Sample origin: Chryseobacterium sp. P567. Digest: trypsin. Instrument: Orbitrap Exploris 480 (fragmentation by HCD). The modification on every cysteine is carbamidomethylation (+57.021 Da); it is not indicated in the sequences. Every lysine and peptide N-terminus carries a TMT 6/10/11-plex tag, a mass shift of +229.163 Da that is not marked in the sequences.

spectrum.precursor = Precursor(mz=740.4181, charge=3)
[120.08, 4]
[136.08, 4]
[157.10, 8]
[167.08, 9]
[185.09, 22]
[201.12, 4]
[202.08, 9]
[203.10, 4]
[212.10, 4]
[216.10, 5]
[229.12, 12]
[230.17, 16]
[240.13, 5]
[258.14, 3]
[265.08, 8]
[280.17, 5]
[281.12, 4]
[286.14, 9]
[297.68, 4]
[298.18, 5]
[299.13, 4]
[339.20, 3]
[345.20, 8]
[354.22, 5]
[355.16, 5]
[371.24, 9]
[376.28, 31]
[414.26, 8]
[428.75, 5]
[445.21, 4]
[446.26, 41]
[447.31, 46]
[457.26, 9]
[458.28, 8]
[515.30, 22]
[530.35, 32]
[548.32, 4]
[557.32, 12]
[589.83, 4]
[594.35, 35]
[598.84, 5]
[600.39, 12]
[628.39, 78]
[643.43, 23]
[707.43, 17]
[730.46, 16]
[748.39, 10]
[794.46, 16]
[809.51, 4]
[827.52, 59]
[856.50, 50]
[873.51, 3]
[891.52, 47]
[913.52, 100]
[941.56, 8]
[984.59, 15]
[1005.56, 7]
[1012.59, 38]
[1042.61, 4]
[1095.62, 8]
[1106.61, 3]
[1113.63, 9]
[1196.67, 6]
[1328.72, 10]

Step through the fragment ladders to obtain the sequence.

Since the precursor at m/z 740.4181 has charge 3+, its neutral mass is 2218.232 Da.

We read the y series from the C-terminus, starting from water plus a proton (19.018):
y1 376.28: +357.26 = K(+229.16)
y2 447.31: +71.03 = A
y3 594.35: +147.04 = M(+15.99)
y4 707.43: +113.08 = L/I
y5 794.46: +87.03 = S
y6 891.52: +97.06 = P
y7 1005.56: +114.04 = N
y8 1106.61: +101.05 = T
Final y -> MH+: 1112.63 = residues not identified by this step

Series: b; read from: N-terminus; start: a proton (1.007):
b1 345.20: +344.19 = D with the terminal +229.16
b2 458.28: +113.08 = L/I
b3 515.30: +57.02 = G
b4 628.39: +113.09 = L/I
b6 856.50: +228.11 = a gap consistent with D + L/I, or E + V, or M + P
b7 913.52: +57.02 = G
b8 1012.59: +99.07 = V
b9 1113.63: +101.04 = T
b11 1328.72: +215.09 = a gap consistent with N + T, or Q + S

Putting the steps together: DLGL[228.11]GVTTNPSLM(ox)AK. This is not a full sequence. Read L as L or I.

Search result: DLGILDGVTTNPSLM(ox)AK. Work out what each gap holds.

LD weighs 228.111, for the gap of 228.11.
The whole peptide comes to 2218.228 Da, against 2218.232 measured.

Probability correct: 0.99
Peak annotations: internal GV at 157.10, internal PS-H2O at 167.08, internal PS at 185.09, internal VT at 201.12, internal TT at 203.10, internal NP at 212.10, internal TN at 216.10, internal LD at 229.12, whole tag at 230.17, internal GVT-H2O at 240.13, internal GVT at 258.14, internal PSL-H2O at 280.17, internal NPS-H2O at 281.12, internal LDG at 286.14, y3^2 at 297.68, internal PSL at 298.18, internal NPS at 299.13, b1 at 345.20, y4^2 at 354.22, y1 at 376.28, y6-CH4SO^2 at 414.26, internal PSLM(ox) at 445.21, y6^2 at 446.26, y2 at 447.31, b2 at 458.28, b3 at 515.30, y3-CH4SO at 530.35, y3 at 594.35, a4 at 600.39, b4 at 628.39, y4-CH4SO at 643.43, y4 at 707.43, y5-CH4SO at 730.46, y5 at 794.46, y6-CH4SO at 827.52, b6 at 856.50, y6-H2O at 873.51, y6 at 891.52, b7 at 913.52, y7-CH4SO at 941.56, a8 at 984.59, y7 at 1005.56, b8 at 1012.59, y8-CH4SO at 1042.61, b9-H2O at 1095.62, y8 at 1106.61, b9 at 1113.63, b10-H2O at 1196.67, b11 at 1328.72